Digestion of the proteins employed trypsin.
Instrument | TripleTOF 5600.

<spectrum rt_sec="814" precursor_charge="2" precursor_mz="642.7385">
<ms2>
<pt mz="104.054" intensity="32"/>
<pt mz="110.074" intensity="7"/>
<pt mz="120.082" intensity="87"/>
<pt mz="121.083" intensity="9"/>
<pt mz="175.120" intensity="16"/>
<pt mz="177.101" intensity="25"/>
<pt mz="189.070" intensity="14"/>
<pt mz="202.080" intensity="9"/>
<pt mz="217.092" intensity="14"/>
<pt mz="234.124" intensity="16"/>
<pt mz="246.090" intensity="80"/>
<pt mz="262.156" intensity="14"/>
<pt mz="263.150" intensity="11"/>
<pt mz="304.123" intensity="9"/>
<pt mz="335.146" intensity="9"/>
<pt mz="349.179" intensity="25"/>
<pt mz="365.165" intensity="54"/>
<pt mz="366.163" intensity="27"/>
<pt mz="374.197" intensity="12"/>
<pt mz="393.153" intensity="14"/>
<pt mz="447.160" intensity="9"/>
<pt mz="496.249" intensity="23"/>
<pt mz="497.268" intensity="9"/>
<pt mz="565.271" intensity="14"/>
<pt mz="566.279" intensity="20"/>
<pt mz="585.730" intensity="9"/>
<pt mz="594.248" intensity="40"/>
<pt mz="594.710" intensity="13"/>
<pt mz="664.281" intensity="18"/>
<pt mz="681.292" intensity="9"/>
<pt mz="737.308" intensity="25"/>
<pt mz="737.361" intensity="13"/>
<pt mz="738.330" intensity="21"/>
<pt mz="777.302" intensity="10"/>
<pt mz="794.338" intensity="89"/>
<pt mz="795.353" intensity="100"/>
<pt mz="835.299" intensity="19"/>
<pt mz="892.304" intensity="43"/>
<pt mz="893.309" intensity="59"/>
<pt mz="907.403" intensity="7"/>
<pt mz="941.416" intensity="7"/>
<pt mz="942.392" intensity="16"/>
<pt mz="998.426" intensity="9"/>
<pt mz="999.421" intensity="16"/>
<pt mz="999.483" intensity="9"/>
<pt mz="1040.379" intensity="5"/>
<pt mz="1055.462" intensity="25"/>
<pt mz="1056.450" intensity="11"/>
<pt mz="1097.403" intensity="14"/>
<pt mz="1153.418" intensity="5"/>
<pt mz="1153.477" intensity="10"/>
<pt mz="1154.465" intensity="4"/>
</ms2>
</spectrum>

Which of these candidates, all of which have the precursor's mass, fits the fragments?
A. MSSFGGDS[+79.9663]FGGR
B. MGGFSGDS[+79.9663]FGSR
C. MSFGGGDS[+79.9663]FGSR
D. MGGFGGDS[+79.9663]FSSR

Best fit: D
The b and y ion matches total 2 for A, 7 for B, 3 for C and 10 for D.

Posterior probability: 98%
Annotated peaks: 104.05 immonium M; 120.08 immonium F; 121.08 immonium F isotope; 175.12 y_1+; 189.07 b_2+; 246.09 b_3+; 262.16 y_2+; 349.18 y_3+; 365.17 a_4+; 393.15 b_4+; 496.25 y_4+; 565.27 y_5-H3PO4+; 737.31 y_7-H3PO4+; 794.34 y_8-H3PO4+; 835.30 y_7+; 892.30 y_8+; 941.42 y_9-H3PO4+; 998.43 y_10-H3PO4+; 1055.46 y_11-H3PO4+; 1153.42 y_11+